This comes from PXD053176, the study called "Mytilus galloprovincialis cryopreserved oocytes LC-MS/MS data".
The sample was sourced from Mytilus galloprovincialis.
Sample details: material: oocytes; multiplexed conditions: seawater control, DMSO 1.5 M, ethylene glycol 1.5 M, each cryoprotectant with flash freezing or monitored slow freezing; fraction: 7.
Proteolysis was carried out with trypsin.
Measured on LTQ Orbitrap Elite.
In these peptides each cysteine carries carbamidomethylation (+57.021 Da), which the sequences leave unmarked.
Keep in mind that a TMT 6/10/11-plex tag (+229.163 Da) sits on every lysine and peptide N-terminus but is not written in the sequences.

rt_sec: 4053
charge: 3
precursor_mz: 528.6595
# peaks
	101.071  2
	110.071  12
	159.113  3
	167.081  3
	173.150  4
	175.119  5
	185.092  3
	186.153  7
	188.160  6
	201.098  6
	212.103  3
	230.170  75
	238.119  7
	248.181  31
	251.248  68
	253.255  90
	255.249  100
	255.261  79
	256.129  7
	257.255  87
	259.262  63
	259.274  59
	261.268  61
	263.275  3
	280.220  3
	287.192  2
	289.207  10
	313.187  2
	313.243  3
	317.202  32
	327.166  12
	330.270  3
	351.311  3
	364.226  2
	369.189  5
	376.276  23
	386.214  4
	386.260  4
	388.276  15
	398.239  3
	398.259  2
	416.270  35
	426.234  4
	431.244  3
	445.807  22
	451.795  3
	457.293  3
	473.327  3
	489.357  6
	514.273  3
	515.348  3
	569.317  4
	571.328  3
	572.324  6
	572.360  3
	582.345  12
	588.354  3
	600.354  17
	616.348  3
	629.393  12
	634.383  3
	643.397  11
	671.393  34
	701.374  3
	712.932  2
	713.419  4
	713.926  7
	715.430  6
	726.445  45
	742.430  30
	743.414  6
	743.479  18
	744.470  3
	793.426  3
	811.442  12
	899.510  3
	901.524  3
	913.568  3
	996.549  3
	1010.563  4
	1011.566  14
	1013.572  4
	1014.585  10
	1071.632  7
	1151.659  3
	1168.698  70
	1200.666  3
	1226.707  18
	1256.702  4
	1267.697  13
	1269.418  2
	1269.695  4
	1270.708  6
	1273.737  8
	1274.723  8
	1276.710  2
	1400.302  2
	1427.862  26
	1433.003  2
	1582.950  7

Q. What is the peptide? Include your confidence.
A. SVPSAAVPNRK [0.99]

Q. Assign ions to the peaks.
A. 230.170 is cleaved tag, 238.119 is int. PSA-H2O, 256.129 is int. PSA, 289.207 is a1, 317.202 is b1, 327.166 is int. PSAA, 376.276 is y1, 388.276 is a2, 398.259 is b2-H2O, 416.270 is b2, 426.234 is int. PSAAV, 457.293 is y6 2+, 515.348 is y2-NH3, 572.360 is a4, 582.345 is b4-H2O, 600.354 is b4, 629.393 is y3-NH3, 634.383 is y10 2+, 643.397 is a5, 671.393 is b5, 726.445 is y4-NH3, 742.430 is b6, 743.479 is y4, 1168.698 is y9